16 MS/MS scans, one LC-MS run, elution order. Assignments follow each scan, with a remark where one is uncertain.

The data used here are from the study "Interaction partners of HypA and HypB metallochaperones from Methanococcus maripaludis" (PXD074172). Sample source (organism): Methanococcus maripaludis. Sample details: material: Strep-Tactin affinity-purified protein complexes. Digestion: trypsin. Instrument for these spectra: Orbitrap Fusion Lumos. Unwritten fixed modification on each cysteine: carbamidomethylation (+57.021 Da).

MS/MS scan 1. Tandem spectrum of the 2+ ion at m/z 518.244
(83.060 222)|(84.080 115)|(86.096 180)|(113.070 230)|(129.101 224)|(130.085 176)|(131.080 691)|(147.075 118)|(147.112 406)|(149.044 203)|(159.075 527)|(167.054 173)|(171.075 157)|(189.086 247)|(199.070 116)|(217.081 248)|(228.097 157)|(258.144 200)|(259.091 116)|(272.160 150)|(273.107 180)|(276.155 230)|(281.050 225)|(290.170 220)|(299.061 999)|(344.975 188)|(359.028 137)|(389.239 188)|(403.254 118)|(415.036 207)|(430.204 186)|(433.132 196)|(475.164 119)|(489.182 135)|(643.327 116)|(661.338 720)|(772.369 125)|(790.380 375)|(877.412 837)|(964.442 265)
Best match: ASSEEEIE[Methyl]K, probability 40%; else ASSEEE[Methyl]IEK, probability 25%; else ASSEE[Methyl]EIEK, probability 25%
Annotation (first sequence):
877.412,y7
661.338,y5
131.080,a2
159.075,b2
147.112,y1
790.380,y6
964.442,y8
217.081,internal-SE
189.086,internal-SE-28
129.101,y1-18
290.170,y2
430.204,y7-18^2
86.096,Imm-L/I
130.085,y1-17
228.097,b3-18
272.160,y2-18
772.369,y6-18
475.164,internal-SEEE
403.254,y3
259.091,internal-EE
199.070,internal-SE-18
643.327,y5-18
84.080,Imm-K-17

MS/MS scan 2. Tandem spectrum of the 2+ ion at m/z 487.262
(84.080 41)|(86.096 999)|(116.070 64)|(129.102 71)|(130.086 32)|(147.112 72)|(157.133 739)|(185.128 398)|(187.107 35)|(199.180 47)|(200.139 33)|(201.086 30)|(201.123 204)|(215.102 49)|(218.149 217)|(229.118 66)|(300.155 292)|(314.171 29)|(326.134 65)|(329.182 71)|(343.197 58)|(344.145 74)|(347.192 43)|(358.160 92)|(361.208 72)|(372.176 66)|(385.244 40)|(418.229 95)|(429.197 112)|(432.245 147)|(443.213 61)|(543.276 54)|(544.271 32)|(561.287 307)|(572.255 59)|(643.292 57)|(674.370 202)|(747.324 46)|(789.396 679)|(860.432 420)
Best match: LADIEAE[Methyl]AK, probability 60%; else LADIE[Methyl]AEAK, probability 30%
Species: Methanococcus maripaludis
Annotation (first sequence):
86.096,Imm-L/I
157.133,a2
789.396,y7
860.432,y8
185.128,b2
561.287,y5
300.155,b3
218.149,y2
201.123,y2-17
674.370,y6
432.245,y4
429.197,internal-ADIE
358.160,internal-DIE
344.145,internal-EAE[Methyl]
361.208,y3
147.112,y1
129.102,y1-18
229.118,internal-DI
326.134,internal-EAE[Methyl]-18
343.197,y3-18
543.276,y5-18
215.102,internal-AE[Methyl]
84.080,Imm-K-17
187.107,internal-AE[Methyl]-28
200.139,y2-18
130.086,y1-17
201.086,internal-EA
314.171,internal-IEA

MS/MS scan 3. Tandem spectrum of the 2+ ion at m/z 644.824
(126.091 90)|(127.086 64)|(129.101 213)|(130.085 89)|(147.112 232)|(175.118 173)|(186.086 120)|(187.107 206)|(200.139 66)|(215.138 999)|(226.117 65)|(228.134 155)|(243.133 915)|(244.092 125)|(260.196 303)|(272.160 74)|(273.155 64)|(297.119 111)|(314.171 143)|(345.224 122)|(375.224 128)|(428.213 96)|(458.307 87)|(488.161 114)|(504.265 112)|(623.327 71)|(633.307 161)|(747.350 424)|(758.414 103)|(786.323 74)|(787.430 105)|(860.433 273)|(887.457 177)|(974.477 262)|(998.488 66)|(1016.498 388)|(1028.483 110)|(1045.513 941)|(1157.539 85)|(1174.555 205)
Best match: IEANLNEEDIK via the M+1 peak, probability 99%
Calculated mass: 1286.6354 Da; Explained intensity: 75%
Annotation:
215.138,a2
1045.513,y9
243.133,b2
747.350,y6
260.196,y2
860.433,y7
974.477,y8
147.112,y1
129.101,y1-18
1174.555,y10
633.307,y5
228.134,internal-NL
314.171,b3
375.224,y3
244.092,internal-NE
186.086,internal-AN
488.161,internal-NEED
504.265,y4
1028.483,y9-17
428.213,b4
130.085,y1-17
1157.539,y10-17
200.139,internal-NL-28

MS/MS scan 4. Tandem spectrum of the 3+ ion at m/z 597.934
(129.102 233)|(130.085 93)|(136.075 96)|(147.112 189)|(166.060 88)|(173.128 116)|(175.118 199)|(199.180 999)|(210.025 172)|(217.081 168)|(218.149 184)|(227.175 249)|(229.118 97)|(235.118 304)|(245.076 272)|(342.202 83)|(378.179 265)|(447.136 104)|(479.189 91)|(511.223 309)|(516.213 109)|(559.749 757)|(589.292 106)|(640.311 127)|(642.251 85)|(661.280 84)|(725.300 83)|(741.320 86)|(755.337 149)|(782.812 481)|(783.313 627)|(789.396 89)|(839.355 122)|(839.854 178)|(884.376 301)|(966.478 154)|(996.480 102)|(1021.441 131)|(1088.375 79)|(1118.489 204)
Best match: LLDESDPHEDYVCAK via the M+1 peak, probability 99%
Calculated mass: 1789.7829 Da; Explained intensity: 84%
Annotation:
199.180,a2
559.749,y9^2
783.313,y13^2 isotope
782.812,y13^2
511.223,y8^2
235.118,internal-PH
884.376,y7
245.076,internal-DE
378.179,y3
227.175,b2
129.102,y1-18
1118.489,y9
147.112,y1
218.149,y2
839.854,y14^2 isotope
217.081,internal-ES
755.337,y6
1021.441,y8
640.311,y5
839.355,y14^2
447.136,internal-DESD
229.118,internal-LD
136.075,Imm-Y
130.085,y1-17
479.189,internal-DPHE
741.320,internal-PHEDYV
642.251,internal-PHEDY
725.300,y12^2
342.202,b3

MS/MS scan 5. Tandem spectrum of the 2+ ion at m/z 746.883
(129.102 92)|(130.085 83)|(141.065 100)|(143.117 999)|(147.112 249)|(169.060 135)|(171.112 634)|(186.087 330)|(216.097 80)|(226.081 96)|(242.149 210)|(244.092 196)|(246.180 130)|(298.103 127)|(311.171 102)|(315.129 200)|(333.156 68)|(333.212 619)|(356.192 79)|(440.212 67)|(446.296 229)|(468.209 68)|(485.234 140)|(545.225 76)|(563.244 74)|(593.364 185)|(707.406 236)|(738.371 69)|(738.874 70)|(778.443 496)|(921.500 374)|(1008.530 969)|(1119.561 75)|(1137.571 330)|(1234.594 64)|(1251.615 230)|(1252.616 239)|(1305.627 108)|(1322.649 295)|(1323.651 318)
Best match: AVANESE[Methyl]ANFISVK, probability 90%
Calculated mass: 1491.7569 Da; Explained intensity: 93%
Annotation:
143.117,a2
1008.530,y9
171.112,b2
333.212,y3
778.443,y7
921.500,y8
1137.571,y10
186.087,internal-AN
1323.651,y12 isotope
1322.649,y12
147.112,y1
1252.616,y11 isotope
707.406,y6
1251.615,y11
446.296,y4
242.149,b3
315.129,internal-ANE
244.092,internal-NE
593.364,y5
485.234,b5
246.180,y2
1305.627,y12-17
226.081,internal-NE-18
129.102,y1-18
130.085,y1-17
216.097,internal-NE-28
356.192,b4
1119.561,y10-18
738.874,precursor-17^2 isotope
738.371,precursor-17^2
333.156,internal-ANF
468.209,b5-17
1234.594,y11-17

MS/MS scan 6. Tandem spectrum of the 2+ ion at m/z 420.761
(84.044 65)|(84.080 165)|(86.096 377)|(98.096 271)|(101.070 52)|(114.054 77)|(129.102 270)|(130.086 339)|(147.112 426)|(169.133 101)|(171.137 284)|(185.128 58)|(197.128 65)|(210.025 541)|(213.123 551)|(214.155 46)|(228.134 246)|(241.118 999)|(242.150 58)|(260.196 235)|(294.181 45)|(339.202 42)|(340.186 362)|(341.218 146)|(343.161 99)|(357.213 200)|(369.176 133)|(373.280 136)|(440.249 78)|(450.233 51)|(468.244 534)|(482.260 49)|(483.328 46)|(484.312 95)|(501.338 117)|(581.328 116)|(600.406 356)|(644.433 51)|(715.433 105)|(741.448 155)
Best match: [Delta:H(2)C(2)]-VDVQLLK, probability 90%
Calculated mass: 839.5117 Da; Explained intensity: 78%; Species: Methanococcus maripaludis
Annotation:
241.118,b2
213.123,a2
468.244,b4
147.112,y1
86.096,Imm-L/I
340.186,b3
600.406,y5
130.086,y1-17
98.096,a1
129.102,y1-18
228.134,internal-VQ
260.196,y2
84.080,Imm-K-17
341.218,internal-VQL
373.280,y3
501.338,y4
581.328,b5
715.433,y6
343.161,internal-DVQ
484.312,y4-17
440.249,a4
84.044,Imm-Q-17
242.150,internal-QL
101.070,Imm-Q
450.233,b4-18
214.155,internal-QL-28
483.328,y4-18

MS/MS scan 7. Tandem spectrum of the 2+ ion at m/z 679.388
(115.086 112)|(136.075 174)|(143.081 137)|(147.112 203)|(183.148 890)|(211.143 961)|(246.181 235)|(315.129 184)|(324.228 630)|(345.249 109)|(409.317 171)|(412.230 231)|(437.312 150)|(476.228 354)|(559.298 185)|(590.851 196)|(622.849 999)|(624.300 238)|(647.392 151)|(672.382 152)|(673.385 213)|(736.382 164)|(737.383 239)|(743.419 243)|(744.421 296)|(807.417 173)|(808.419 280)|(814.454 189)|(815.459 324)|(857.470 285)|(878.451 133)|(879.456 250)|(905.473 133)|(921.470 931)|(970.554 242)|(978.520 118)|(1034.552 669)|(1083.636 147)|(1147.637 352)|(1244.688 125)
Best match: IPLLGQEM[Dioxidation]VVVK, probability 85%
Calculated mass: 1356.7687 Da; Explained intensity: 55%; Species: Methanococcus maripaludis
Annotation:
622.849,y11^2
211.143,b2
921.470,y8
183.148,a2
1034.552,y9
324.228,b3
1147.637,y10
246.181,y2
147.112,y1
315.129,internal-GQE
409.317,a4
437.312,b4
1244.688,y11
345.249,y3

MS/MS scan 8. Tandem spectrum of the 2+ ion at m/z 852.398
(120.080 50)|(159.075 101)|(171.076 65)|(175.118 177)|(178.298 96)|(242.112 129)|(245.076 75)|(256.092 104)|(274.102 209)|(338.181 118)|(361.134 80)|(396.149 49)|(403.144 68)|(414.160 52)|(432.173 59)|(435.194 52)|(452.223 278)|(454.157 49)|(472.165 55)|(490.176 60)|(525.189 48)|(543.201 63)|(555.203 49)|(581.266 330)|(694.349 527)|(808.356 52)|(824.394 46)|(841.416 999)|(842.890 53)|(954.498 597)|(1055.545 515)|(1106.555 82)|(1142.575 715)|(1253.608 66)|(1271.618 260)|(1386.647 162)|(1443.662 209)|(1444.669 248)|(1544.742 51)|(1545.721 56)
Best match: ASTGDESTLFLENYR via the M+1 peak, probability 99%
Calculated mass: 1701.7846 Da; Explained intensity: 90%
Annotation:
841.416,y6
1142.575,y9
954.498,y7
694.349,y5
1055.545,y8
581.266,y4
452.223,y3
1271.618,y10
1444.669,y12 isotope
274.102,internal-TGD
1443.662,y12
175.118,y1
1386.647,y11
242.112,b3-18
338.181,y2
256.092,internal-TGD-18
159.075,b2
361.134,internal-STGD
245.076,internal-DE
403.144,internal-TGDE
1253.608,y10-18
543.201,b6-18
432.173,b5
842.890,precursor-18^2
414.160,b5-18
435.194,y3-17
120.080,Imm-F
824.394,y6-17

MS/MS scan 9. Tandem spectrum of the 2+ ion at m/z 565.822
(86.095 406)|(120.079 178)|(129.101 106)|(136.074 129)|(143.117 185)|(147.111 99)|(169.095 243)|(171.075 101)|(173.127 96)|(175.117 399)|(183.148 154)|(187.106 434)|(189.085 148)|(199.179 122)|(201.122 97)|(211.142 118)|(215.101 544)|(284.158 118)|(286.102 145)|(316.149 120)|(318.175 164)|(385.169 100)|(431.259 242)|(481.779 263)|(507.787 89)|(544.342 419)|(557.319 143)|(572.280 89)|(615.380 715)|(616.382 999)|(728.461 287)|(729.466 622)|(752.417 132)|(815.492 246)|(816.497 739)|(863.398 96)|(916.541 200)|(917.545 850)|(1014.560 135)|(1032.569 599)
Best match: VDTSLALLE[Methyl]R, probability 90%
Calculated mass: 1129.6343 Da; Explained intensity: 43%
Annotation:
615.380,y5
215.101,b2
187.106,a2
544.342,y4
86.095,Imm-L/I
175.117,y1
728.461,y6
815.492,y7
431.259,y3
916.541,y8
318.175,y2
189.085,internal-TS
316.149,b3
171.075,internal-TS-18
385.169,b4-18
201.122,internal-SL
173.127,internal-SL-28

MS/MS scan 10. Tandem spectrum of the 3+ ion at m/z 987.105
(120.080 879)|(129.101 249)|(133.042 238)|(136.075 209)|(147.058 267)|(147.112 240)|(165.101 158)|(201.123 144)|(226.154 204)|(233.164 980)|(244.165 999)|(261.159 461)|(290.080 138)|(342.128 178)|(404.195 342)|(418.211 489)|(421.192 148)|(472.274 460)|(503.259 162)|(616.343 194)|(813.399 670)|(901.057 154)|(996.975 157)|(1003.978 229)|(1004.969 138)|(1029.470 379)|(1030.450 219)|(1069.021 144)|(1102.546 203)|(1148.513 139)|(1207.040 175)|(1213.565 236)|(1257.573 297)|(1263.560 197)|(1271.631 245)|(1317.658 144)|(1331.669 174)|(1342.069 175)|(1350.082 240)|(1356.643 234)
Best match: none found

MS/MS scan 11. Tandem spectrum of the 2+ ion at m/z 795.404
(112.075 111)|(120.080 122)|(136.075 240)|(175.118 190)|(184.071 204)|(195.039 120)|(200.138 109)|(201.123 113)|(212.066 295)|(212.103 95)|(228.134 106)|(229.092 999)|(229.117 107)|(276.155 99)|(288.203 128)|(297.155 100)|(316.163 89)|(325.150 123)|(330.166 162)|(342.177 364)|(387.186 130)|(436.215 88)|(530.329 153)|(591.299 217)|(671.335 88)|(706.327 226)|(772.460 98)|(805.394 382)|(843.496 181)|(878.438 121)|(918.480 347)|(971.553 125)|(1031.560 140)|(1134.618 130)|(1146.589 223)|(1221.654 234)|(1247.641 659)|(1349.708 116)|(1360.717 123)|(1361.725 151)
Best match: NNITDLIVDSVEEK via the M+1 peak, probability 80%; else NNLTDLIVDSVEEK via the M+1 peak, probability 20%
Annotation (first sequence):
229.092,b2
1247.641,y11
805.394,y7
342.177,b3
918.480,y8
212.066,b2-17
706.327,y6
1146.589,y10
591.299,y5
330.166,internal-ITD
1361.725,y12 isotope
1031.560,y9
387.186,y3-18
325.150,b3-17
1360.717,y12
201.123,internal-DL-28
200.138,internal-NI-28
229.117,internal-DL
228.134,internal-NI
276.155,y2
671.335,b6

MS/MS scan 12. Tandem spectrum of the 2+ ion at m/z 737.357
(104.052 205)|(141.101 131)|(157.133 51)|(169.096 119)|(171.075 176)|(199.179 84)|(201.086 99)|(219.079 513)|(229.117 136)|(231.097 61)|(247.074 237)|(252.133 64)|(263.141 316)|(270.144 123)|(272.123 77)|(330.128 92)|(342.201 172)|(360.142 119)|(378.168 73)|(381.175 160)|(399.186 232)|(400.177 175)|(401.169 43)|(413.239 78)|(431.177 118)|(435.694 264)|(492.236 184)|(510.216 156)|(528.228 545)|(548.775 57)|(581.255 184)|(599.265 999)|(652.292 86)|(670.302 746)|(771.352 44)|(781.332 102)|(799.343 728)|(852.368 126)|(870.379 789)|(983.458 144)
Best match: [Delta:H(2)C(2)]-AATEEAAEALIDML, probability 85%
Calculated mass: 1472.7069 Da; Explained intensity: 87%
Annotation:
599.265,b6
870.379,b9
670.302,b7
799.343,b8
528.228,b5
219.079,internal-DM-28
263.141,y2
247.074,internal-DM
399.186,b4
104.052,Imm-M
581.255,b6-18
342.201,internal-LID
381.175,b4-18
510.216,b5-18
983.458,b10
229.117,internal-ID
141.101,a2
852.368,b9-18
270.144,b3
169.096,b2
431.177,internal-ATEE
781.332,b8-18
201.086,internal-EA
330.128,internal-EEA
652.292,b7-18
413.239,internal-ALID
272.123,internal-EAA
378.168,y3
252.133,b3-18
231.097,internal-TE
771.352,a8

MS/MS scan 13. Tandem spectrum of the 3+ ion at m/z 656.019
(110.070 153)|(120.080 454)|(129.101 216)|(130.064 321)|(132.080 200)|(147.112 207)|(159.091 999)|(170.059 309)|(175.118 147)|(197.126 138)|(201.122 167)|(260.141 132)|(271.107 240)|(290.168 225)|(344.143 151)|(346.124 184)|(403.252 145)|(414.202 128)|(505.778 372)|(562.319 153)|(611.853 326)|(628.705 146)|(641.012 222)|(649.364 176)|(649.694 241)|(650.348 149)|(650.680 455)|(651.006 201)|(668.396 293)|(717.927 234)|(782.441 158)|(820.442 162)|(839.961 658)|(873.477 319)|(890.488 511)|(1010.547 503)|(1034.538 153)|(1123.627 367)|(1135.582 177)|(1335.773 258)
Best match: WTDEVLVLHEVLEIE[Methyl]K, probability 90%
Calculated mass: 1965.0459 Da; Explained intensity: 62%
Annotation:
159.091,Imm-W
839.961,y14^2
890.488,y15^2
1010.547,y8
505.778,y8^2
1123.627,y9
611.853,y10^2
873.477,y7
668.396,y11^2
1335.773,y11
717.927,y12^2
290.168,y2
129.101,y1-18
147.112,y1
346.124,internal-TDE
782.441,y13^2
110.070,Imm-H
562.319,y9^2
344.143,internal-DEV
650.348,precursor-17^3
403.252,y3
260.141,a2

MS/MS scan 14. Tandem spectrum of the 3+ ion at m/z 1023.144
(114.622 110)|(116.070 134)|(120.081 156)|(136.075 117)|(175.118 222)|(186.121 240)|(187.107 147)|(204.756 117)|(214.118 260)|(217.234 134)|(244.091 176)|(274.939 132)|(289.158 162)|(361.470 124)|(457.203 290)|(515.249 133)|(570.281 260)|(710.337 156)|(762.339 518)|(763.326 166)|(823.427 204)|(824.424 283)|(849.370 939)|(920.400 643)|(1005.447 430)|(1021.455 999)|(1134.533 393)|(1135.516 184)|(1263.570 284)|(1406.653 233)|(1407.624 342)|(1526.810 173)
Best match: NVQDIASISE[Methyl]EFAATAE[Methyl]ELTASSEEQNR, probability 15%; else NVQDIASISEE[Methyl]FAATAE[Methyl]ELTASSEEQNR, probability 15%
Annotation (first sequence):
1021.455,y9
849.370,y7
920.400,y8
762.339,y6
1134.533,y10
457.203,b4
1263.570,y11
824.424,b8-17
214.118,b2
570.281,b5
186.121,a2
1406.653,y12
175.118,y1
823.427,b8-18
244.091,internal-QD
289.158,y2
120.081,Imm-F
710.337,b7-18

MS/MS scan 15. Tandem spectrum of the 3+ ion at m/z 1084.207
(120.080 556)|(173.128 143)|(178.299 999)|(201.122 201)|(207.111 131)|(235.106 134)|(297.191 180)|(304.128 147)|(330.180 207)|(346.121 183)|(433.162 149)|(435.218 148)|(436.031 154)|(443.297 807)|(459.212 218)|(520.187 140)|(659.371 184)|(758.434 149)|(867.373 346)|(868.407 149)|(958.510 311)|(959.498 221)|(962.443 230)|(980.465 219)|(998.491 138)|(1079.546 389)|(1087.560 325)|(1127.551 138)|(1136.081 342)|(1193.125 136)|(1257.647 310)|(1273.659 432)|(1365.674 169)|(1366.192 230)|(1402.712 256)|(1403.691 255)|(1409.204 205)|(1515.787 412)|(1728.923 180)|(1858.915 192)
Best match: LSFSSSEEIISNVENVLESVEGE[Methyl]VSEPAKK, probability 35%
Annotation:
443.297,y4
120.080,Imm-F
1273.659,y12
1515.787,y14
1079.546,y20^2
867.373,b8
1136.081,y21^2
1087.560,y10
958.510,y9
1402.712,y13
962.443,b9-18
980.465,b9
330.180,b3-18
201.122,b2
659.371,y6
346.121,internal-SEE
1728.923,y16
297.191,internal-PAK
758.434,y7
435.218,b4
173.128,a2
235.106,internal-SF
207.111,internal-SF-28

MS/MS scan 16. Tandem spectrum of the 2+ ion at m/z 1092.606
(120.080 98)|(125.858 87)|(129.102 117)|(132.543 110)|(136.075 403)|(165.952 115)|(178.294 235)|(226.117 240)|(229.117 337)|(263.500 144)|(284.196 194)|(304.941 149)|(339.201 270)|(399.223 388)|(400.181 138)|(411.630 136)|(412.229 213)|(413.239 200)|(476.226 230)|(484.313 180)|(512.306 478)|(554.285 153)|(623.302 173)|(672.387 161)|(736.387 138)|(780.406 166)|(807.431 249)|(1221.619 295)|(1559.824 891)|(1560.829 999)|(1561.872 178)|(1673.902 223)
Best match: VELGIIPQIVDTVVFIEN[Deamidated]GK, probability 70%
Annotation:
1560.829,y14 isotope
1559.824,y14
512.306,b5
399.223,b4
229.117,b2
1221.619,y11
339.201,internal-IPQ
807.431,y7
413.239,internal-ELGI
284.196,internal-LGI
484.313,a5
780.406,y14^2
129.102,y1-18
120.080,Imm-F